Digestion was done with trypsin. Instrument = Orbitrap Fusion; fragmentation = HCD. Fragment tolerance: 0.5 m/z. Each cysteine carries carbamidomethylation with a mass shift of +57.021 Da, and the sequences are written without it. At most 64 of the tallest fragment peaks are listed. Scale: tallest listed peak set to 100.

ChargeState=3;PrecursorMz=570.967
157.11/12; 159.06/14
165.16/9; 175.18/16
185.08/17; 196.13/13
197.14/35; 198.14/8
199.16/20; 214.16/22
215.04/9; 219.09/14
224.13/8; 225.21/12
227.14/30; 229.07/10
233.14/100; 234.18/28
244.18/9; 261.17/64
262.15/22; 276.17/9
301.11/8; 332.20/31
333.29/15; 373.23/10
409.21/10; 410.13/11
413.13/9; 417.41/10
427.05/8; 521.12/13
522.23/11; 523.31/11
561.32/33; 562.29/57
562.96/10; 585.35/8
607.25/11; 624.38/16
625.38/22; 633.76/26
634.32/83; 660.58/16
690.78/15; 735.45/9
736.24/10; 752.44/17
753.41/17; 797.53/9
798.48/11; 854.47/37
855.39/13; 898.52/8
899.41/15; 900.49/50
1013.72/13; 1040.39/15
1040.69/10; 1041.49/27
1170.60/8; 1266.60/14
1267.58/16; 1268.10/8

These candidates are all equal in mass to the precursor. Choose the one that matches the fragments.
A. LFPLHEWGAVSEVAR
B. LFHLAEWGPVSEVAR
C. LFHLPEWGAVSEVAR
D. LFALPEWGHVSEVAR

D (LFALPEWGHVSEVAR). b and y ions matched: 4 for A, 5 for B, 5 for C and 13 for D.

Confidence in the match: confident
Assigned peaks: 157.11 y1-H2O, 159.06 imm(W), 175.18 y1, 233.14 a2, 261.17 b2, 332.20 b3, 521.12 y9 2+, 561.32 y5, 585.35 y10 2+, 633.76 y11 2+, 797.53 y7, 854.47 y8, 855.39 y8 isotope, 1266.60 y11